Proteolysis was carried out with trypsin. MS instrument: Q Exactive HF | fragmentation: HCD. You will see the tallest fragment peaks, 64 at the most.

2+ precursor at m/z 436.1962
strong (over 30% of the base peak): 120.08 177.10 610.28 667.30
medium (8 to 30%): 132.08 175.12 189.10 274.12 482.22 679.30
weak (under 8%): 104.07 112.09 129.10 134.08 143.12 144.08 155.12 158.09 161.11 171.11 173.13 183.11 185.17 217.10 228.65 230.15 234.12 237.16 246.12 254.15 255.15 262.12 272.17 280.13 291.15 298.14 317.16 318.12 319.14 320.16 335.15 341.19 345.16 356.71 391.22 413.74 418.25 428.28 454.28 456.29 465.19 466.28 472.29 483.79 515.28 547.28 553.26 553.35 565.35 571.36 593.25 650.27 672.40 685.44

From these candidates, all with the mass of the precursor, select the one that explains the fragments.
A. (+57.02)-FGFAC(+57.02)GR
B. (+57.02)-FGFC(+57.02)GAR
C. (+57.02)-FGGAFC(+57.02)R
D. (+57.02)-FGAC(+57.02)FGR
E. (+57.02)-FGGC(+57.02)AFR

Option C: (+57.02)-FGGAFC(+57.02)R.

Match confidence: fairly confident
Annotation: 112.09 is imm R-NH3, 120.08 is imm F, 158.09 is y1-NH3, 175.12 is y1, 177.10 is a1, 234.12 is a2, 262.12 is b2, 291.15 is a3, 318.12 is y2-NH3, 319.14 is b3, 335.15 is y2, 465.19 is y3-NH3, 482.22 is y3, 553.26 is y4, 593.25 is y5-NH3, 610.28 is y5, 650.27 is y6-NH3, 667.30 is y6